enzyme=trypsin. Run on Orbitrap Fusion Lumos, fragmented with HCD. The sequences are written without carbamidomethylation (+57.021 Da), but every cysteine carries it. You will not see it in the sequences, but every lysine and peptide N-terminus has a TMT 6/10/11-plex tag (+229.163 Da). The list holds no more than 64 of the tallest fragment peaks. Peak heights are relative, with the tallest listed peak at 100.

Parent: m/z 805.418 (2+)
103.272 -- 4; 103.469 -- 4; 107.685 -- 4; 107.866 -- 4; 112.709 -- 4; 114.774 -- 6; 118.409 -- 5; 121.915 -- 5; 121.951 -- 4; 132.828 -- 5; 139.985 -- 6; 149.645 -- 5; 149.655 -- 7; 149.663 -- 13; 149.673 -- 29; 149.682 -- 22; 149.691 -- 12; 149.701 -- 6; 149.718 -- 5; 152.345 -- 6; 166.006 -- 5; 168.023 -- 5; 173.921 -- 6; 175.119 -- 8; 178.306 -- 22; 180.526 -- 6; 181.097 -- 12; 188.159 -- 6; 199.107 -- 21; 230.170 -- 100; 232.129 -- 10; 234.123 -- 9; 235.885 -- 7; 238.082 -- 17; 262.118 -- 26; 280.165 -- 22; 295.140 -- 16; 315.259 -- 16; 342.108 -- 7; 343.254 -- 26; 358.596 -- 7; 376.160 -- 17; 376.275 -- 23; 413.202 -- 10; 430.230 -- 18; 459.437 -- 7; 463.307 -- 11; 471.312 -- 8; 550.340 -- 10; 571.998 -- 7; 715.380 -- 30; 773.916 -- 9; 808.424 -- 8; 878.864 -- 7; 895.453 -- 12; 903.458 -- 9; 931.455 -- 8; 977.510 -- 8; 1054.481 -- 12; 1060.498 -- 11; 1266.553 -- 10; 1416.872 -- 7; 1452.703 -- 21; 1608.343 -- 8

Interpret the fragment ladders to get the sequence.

Precursor at m/z 805.418 and 2+, hence neutral mass 1608.821 Da.

Series: y; read from: C-terminus; start: water plus a proton (19.018):
y1 376.275: +357.257 = K(+229.16)
y2 463.307: +87.032 = S
y3 550.340: +87.033 = S
y5 808.424: +258.084 = a mass that would fit E + E
y6 895.453: +87.029 = S
Beyond the last y ion, up to the whole peptide (MH+): 714.38 = a gap (residues unknown)

b series (read from the N-terminus; start 1.007, a proton):
b1 343.254: +342.247 = L/I with the terminal +229.16
b2 471.312: +128.058 = Q
b4 715.380: +244.068 = possibly D + E
b6 931.455: +216.075 = possibly D + T, or E + S
b7 1060.498: +129.043 = E
Subtract the last b ion from the whole peptide (MH+, less water): 531.32 = a gap (residues unknown)

b 931.455 plus y 808.424 differs from the neutral mass plus two protons by 129.04 = E

These steps get as far as LQ[244.068 Da]SEESSK, leaving the gaps open. L is written for L/I.

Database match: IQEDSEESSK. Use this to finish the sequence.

244.068: ED, 244.070 by calculation
The whole peptide comes to 1608.825 Da, against 1608.821 measured.

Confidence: firm
Fragment matches:
376.275: y1
463.307: y2
550.340: y3
808.424: y5
895.453: y6
343.254: b1
471.312: b2
715.380: b4
931.455: b6
1060.498: b7
315.259: a1
903.458: a6
230.170: cleaved tag